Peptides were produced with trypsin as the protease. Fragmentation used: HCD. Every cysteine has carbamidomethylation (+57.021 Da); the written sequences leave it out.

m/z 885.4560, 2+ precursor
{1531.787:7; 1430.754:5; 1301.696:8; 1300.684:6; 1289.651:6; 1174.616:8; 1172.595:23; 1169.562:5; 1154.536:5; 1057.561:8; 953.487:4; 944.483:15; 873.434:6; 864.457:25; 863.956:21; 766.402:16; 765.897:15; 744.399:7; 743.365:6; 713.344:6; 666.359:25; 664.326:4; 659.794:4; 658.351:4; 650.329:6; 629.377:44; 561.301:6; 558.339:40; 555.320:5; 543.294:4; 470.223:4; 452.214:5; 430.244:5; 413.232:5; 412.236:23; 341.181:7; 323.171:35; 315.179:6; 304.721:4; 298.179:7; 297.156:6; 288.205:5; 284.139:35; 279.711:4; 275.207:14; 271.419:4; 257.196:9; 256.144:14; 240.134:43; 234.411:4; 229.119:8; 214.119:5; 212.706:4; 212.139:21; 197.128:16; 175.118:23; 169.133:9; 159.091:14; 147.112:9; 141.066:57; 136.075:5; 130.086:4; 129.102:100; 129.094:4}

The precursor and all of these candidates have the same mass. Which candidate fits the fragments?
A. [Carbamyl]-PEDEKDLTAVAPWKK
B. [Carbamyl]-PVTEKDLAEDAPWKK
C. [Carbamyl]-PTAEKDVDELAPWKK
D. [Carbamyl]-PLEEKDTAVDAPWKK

B, namely [Carbamyl]-PVTEKDLAEDAPWKK. Matched b and y ion counts: 5 for A, 15 for B, 6 for C and 6 for D.

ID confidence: 99%
Fragment ions:
129.102: y1-H2O
141.066: b1
629.377: y5
240.134: b2
558.339: y4
323.171: b3-H2O
284.139: internal PW
1172.595: y10
412.236: internal PWK
212.139: a2
766.402: y13(2+) 13C
765.897: y13(2+)
944.483: y8
159.091: imm. W
275.207: y2
256.144: internal PW-CO
147.112: y1
257.196: y2-H2O
229.119: internal DL
1057.561: y9
1301.696: y11 13C
744.399: y6
341.181: b3
315.179: internal WK
1300.684: y11
713.344: b6
452.214: b4-H2O
470.223: b4
130.086: y1-NH3